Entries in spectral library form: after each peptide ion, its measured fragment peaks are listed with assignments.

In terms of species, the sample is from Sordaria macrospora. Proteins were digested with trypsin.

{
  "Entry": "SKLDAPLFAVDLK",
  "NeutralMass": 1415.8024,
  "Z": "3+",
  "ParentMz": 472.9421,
  "peakList": [[110.072, 19], [120.081, 999, "imm F"], [129.102, 318, "y1-H2O"], [130.086, 77, "y1-NH3"], [132.102, 142], [136.075, 22], [143.118, 69, "int AV-CO"], [147.112, 223, "y1"], [159.092, 42], [159.112, 212], [171.113, 40, "int AV"], [173.129, 33], [183.149, 89, "int PL-CO"], [187.107, 25, "int VD-CO"], [191.117, 84, "int FA-CO"], [201.124, 36, "int LD-CO"], [203.100, 24], [203.138, 19], [211.143, 70, "int PL"], [215.103, 20, "int VD"], [219.113, 145, "int FA"], [229.117, 58, "int LD"], [242.185, 46, "y2-H2O"], [243.133, 20], [260.197, 437, "y2"], [286.139, 193, "int AVD"], [287.172, 20], [292.674, 20], [297.666, 54, "b6-H2O++"], [300.155, 38], [306.669, 96, "b6++"], [357.250, 125], [371.708, 20], [375.224, 188, "y3"], [399.224, 19, "int AVDL"], [402.199, 45], [428.251, 24, "int KLDA"], [431.259, 42], [433.207, 108, "int FAVD"], [444.242, 54, "b4"], [444.315, 26], [447.223, 67], [456.242, 75], [470.331, 43], [497.270, 58, "b5-H2O"], [499.257, 21], [515.283, 727, "b5"], [518.299, 38], [541.300, 28], [545.329, 503, "y5"], [573.354, 24], [583.341, 34], [612.336, 152, "b6"], [638.377, 22], [666.379, 22], [668.341, 22], [692.399, 664, "y6"], [697.414, 64], [707.406, 51, "b7-H2O"], [725.419, 298, "b7"], [759.441, 187], [805.471, 105, "y7"], [816.400, 30], [872.483, 24, "b8"]]
}
P(correct): 0.98

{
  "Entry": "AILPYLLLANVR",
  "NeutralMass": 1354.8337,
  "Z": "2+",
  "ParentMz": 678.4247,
  "peakList": [[126.487, 11], [136.076, 25, "imm Y"], [157.134, 231, "a2"], [175.119, 43, "y1"], [183.150, 16, "int LP-CO"], [185.128, 434, "b2"], [211.145, 22, "int LP"], [233.128, 224, "int PY-CO"], [249.163, 10], [253.192, 19], [261.123, 236, "int PY"], [274.189, 11, "y2"], [298.213, 46, "b3"], [374.207, 198, "int LPY"], [388.229, 40, "y3"], [445.244, 13], [459.264, 171, "y4"], [487.292, 92, "int ILPY"], [529.821, 138, "y9++"], [558.332, 31, "b5"], [572.351, 281, "y5"], [586.362, 24, "y10++"], [600.375, 48, "int PYLLL"], [671.409, 38, "b6"], [685.435, 385, "y6"], [798.518, 480, "y7"], [961.583, 248, "y8"], [1041.593, 16], [1058.634, 999, "y9"], [1059.624, 53], [1171.721, 88, "y10"]]
}
P(correct): 0.99